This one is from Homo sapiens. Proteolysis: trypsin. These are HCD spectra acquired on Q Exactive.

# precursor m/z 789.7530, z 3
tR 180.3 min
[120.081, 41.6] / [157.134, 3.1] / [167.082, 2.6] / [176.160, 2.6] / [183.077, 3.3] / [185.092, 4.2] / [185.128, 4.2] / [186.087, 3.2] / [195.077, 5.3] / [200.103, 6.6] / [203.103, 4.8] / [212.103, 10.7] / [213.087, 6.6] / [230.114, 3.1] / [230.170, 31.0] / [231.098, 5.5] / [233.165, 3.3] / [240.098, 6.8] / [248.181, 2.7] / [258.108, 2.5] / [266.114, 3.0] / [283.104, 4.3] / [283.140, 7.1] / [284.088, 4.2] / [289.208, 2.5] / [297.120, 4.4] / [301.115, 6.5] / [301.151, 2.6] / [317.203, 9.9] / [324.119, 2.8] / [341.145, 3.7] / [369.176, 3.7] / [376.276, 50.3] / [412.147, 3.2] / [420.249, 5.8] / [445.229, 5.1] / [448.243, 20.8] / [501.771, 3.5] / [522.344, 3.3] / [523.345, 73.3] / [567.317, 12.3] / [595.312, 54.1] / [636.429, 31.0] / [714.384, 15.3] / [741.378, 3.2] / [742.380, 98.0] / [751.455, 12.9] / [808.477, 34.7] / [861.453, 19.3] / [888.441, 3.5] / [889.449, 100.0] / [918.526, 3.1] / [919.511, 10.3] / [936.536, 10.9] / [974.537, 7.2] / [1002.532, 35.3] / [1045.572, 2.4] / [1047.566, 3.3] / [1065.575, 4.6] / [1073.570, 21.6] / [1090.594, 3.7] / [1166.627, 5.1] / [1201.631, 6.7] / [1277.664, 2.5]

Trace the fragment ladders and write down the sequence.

Precursor m/z 789.7530 at 3+ works out to 2366.237 Da neutral mass.

y series, reading in from the C-terminus, initial value water plus a proton (19.018):
y1 376.276: +357.258 = K(+229.16)
y2 523.345: +147.069 = F
y3 636.429: +113.084 = L/I
y4 751.455: +115.026 = D
y5 808.477: +57.022 = G
y6 936.536: +128.059 = Q
y7 1065.575: +129.039 = E
y8 1166.627: +101.052 = T
Gap between the last y ion and the whole peptide (MH+): 1200.62 = a stretch of undetermined residues

b ions, from the N-terminus, starting at a proton (1.007):
b1 317.203: +316.196 = S with the terminal +229.16
b2 448.243: +131.040 = M
b3 595.312: +147.069 = F
b4 742.380: +147.068 = F
b5 889.449: +147.069 = F
b6 1002.532: +113.083 = L/I
b7 1073.570: +71.038 = A
b8 1201.631: +128.061 = Q

The peptide assignment is [+229.1629]-SMFFFLAQTEQGDIFK[+229.1629], for which the calculated mass is 2366.239 Da. The masses do not tell L from I, so that choice is not read from the ladders.

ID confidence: firm
Matched peaks: 889.449 is b5 | 742.380 is b4 | 523.345 is y2 | 595.312 is b3 | 376.276 is y1 | 120.081 is Imm-F | 1002.532 is b6 | 808.477 is y5 | 230.170 is cleaved tag | 636.429 is y3 | 1073.570 is b7 | 448.243 is b2 | 861.453 is a5 | 714.384 is a4 | 751.455 is y4 | 567.317 is a3 | 936.536 is y6 | 212.103 is internal QT-H2O | 919.511 is y6-NH3 | 317.203 is b1 | 974.537 is a6 | 283.140 is internal AQT-H2O | 240.098 is internal EQ-H2O | 1201.631 is b8 | 200.103 is internal AQ | 213.087 is internal TE-H2O | 301.115 is internal QGD | 420.249 is a2 | 231.098 is internal TE | 1166.627 is y8 | 203.103 is internal TE-CO | 1065.575 is y7 | 185.128 is internal LA | 1047.566 is y7-H2O | 186.087 is internal QG | 918.526 is y6-H2O | 230.114 is internal QT | 157.134 is internal LA-CO | 301.151 is internal AQT | 1277.664 is y9-NH3 | 289.208 is a1 | 258.108 is internal EQ | 1045.572 is a7